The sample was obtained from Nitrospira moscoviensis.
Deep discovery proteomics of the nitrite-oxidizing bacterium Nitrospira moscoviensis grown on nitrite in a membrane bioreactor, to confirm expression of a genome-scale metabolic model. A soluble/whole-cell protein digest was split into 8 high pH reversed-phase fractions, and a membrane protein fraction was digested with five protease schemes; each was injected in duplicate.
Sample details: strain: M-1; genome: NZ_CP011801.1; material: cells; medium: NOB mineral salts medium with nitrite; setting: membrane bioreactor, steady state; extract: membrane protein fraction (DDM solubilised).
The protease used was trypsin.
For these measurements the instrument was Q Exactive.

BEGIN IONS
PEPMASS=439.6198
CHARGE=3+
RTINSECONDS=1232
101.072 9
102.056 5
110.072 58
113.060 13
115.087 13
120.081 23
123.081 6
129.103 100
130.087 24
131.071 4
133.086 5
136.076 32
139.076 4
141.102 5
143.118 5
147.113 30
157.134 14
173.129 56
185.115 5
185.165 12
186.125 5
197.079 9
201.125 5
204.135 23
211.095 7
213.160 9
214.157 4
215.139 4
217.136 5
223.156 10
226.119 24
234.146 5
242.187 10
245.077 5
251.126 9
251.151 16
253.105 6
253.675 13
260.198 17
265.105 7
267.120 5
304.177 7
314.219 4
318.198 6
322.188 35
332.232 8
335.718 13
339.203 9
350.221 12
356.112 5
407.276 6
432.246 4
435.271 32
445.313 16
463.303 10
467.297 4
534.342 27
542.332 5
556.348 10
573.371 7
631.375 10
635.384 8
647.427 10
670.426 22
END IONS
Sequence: ALHLVLPQLKGK (99%)
Molecular formula: C62H109N17O14
Matched intensity: 55%
Bond coverage: 9 of 11
Protein's organism: Nitrospira moscoviensis
Stretches of unproven order: A1-H3
Matched peaks:
- y1, 147.113
- y2, 204.135
- y3, 332.232
- y4, 445.313
- y5, 573.371
- y6, 670.426
- y6++, 335.718
- b3, 322.188
- b4, 435.271
- b5, 534.342
- b6, 647.427
- y1-H2O, 129.103
- y1-NH3, 130.087
- y2-H2O, 186.125
- y3-H2O, 314.219
- y5-NH3, 556.348
- b3-H2O, 304.177
- a2, 157.134
- a4, 407.276
- internal-LPQ, 339.203
- internal-HLV, 350.221
- internal-LHLV, 463.303
- internal-PQLK, 467.297
- imm(Q), 101.072
- imm(H), 110.072